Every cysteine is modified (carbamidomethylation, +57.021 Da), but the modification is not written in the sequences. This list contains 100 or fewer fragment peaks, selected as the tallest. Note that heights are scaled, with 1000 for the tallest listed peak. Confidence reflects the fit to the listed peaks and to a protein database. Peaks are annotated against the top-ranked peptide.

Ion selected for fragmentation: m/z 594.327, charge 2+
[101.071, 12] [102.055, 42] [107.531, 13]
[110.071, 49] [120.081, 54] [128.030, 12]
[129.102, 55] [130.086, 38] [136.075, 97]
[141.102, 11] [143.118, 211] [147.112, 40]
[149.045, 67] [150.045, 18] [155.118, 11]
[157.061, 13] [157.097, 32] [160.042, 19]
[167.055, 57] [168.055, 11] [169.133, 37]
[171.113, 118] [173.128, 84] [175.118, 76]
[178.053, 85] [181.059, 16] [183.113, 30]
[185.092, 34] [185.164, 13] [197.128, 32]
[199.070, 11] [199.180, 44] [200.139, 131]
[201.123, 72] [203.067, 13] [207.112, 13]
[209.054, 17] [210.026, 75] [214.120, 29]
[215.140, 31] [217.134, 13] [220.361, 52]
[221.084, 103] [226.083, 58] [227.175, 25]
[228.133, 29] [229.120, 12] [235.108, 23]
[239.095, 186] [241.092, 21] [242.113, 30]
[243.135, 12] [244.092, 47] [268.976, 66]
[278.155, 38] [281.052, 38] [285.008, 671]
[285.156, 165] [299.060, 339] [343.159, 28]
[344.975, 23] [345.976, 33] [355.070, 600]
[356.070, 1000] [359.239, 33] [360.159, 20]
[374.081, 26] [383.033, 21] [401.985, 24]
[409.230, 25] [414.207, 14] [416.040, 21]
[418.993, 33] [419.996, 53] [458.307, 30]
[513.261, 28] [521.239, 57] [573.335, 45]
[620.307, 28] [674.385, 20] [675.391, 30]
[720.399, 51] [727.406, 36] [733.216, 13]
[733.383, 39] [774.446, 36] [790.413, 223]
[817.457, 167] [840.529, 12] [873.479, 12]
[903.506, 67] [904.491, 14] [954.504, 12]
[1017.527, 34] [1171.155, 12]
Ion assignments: 147.112: y1 +K, 278.155: y2 +M, 521.239: y4 +NE, 620.307: y5 +V, 733.383: y6 +L, 790.413: y7 +G, 903.506: y8 +I, 1017.527: y9 +N, 171.113: b2 +AV, 285.156: b3 +N, 129.102: y1-H2O, 130.086: y1-NH3, 143.118: a2, 102.055: Imm-E
Possible sequences:
1. AVNIGLVNEMK	99%
Modified residues: none; Elemental formula: C51H90N14O16S; Theoretical neutral mass: 1186.6380 Da; Intensity explained: 17%; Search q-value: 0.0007; Observed mass: 1186.639 Da

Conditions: The peptides come from proteins digested with trypsin. Instrument | Orbitrap Fusion. These are deconvoluted peaks, so an ion of higher charge, the precursor included, can appear at its 1+ m/z.